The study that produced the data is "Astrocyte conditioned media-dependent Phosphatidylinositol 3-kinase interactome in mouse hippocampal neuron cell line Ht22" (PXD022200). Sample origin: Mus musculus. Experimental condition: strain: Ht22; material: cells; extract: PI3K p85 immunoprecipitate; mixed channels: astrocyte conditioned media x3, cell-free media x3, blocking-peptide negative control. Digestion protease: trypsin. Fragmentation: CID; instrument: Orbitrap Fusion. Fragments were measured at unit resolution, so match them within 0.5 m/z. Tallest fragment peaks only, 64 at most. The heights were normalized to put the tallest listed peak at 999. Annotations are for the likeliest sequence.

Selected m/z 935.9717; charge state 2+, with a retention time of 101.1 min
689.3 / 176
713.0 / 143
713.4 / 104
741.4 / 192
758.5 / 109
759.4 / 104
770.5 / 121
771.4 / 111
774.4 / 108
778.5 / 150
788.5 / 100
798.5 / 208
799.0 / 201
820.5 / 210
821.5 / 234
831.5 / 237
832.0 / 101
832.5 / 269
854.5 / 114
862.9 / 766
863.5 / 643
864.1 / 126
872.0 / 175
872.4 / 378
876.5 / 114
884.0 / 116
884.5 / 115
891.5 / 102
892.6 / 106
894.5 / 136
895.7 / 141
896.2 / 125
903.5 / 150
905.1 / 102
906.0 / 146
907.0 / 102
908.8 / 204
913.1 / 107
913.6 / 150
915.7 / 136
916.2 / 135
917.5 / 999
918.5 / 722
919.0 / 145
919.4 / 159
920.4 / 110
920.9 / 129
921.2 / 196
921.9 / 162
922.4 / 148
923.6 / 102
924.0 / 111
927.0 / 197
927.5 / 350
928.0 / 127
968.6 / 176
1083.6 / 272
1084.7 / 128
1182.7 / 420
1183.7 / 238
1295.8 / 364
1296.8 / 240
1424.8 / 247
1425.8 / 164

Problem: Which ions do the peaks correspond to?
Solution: 689.3 is y6; 713.4 is a4; 741.4 is b4; 788.5 is y7; 862.9 is b13^2+; 903.5 is y8; 927.0 is precursor-H2O^2+; 968.6 is b6; 1083.6 is b7; 1084.7 is b7 iso1; 1182.7 is b8; 1183.7 is b8 iso1; 1295.8 is b9; 1296.8 is b9 iso1; 1424.8 is b10; 1425.8 is b10 iso1

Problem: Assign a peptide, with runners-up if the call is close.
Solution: (itraq8)-LGEHNIDVLEGNEQ
Match confidence: confident, 99%

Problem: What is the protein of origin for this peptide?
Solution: Trypsin (P00761, Sus scrofa), residues 58 to 71.

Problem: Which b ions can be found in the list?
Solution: b4, b6, b7, b8, b9, b10 and b13.

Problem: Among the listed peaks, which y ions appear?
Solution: y6, y7 and y8.